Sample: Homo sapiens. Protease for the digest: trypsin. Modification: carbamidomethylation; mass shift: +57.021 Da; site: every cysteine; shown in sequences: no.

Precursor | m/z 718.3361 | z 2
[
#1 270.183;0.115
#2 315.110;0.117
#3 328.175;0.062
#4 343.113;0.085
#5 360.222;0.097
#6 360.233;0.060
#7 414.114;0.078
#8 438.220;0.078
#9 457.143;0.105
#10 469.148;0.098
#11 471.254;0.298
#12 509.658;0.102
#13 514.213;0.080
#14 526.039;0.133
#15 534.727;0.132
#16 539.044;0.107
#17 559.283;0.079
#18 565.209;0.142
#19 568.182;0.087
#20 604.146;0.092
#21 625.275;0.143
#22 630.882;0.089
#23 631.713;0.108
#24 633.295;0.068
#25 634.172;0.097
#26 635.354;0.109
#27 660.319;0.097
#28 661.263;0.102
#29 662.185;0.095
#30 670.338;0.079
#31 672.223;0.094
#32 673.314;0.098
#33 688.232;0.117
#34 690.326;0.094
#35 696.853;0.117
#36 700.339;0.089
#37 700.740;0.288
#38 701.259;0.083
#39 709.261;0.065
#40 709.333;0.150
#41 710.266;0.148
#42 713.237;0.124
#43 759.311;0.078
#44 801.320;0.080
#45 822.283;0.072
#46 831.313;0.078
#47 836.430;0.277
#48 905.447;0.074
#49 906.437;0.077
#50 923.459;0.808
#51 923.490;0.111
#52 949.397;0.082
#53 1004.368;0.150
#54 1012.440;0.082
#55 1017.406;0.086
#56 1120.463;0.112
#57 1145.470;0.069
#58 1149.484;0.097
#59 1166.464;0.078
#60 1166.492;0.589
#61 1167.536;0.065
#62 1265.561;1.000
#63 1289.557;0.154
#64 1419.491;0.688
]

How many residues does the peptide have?
The peptide has 12 residues.

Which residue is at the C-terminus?
Lysine, i.e. K.

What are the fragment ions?
ion	m/z
b3	270.183
y3	360.222
y4-NH3	471.254
y5	635.354
precursor-H2O²⁺	709.333
b7	801.320
y7	836.430
y8-H2O	905.447
y8-NH3	906.437
y8	923.459
y9	1166.492
y10	1265.561
b11	1289.557

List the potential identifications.
GLVY[Phospho]SSNFQNVK
Posterior probability: 99%

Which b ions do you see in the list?
b3, b7 and b11.

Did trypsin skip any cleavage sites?
No site was missed.

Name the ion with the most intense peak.
That peak, m/z 1265.561, is y10: the last 10 residues (VYSSNFQNVK), charge 1+.